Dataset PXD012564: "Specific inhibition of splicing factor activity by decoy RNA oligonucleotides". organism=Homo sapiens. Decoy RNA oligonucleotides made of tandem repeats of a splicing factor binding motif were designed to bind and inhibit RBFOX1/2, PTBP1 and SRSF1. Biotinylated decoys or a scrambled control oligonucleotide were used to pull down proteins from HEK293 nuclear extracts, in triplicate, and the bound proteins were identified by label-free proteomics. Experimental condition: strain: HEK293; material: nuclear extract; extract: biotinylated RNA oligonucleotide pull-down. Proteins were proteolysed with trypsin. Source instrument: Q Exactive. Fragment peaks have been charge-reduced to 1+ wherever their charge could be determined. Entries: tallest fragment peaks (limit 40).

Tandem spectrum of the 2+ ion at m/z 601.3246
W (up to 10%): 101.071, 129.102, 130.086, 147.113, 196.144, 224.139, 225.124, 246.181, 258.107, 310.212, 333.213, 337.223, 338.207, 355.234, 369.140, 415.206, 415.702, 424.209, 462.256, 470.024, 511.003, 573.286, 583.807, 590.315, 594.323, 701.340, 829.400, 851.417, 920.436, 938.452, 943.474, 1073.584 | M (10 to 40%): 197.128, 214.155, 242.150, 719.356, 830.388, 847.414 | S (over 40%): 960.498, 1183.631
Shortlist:
  QLLQEQESVK | high
Mods: none
Molecular formula: C51H88N14O19
Intensity explained: 67%
Backbone bonds with an ion: 9 of 9
Protein match: Desmoplakin (DSP, P15924)
Order not fixed by the main ion series: none
Matched peaks: [(101.071, "a1"), (129.102, "y1-H2O"), (130.086, "y1-NH3"), (147.113, "y1"), (214.155, "a2"), (224.139, "b2-H2O"), (225.124, "b2-NH3"), (242.150, "b2"), (246.181, "y2"), (258.107, "int. QE"), (333.213, "y3"), (337.223, "b3-H2O"), (338.207, "b3-NH3"), (355.234, "b3"), (415.206, "y7-H2O 2+"), (415.702, "y7-NH3 2+"), (424.209, "y7 2+"), (462.256, "y4"), (573.286, "y5-NH3"), (590.315, "y5"), (594.323, "b5-H2O"), (701.340, "y6-H2O"), (719.356, "y6"), (829.400, "y7-H2O"), (830.388, "y7-NH3"), (847.414, "y7"), (851.417, "b7-H2O"), (938.452, "b8-H2O"), (943.474, "y8-NH3"), (960.498, "y8"), (1073.584, "y9")]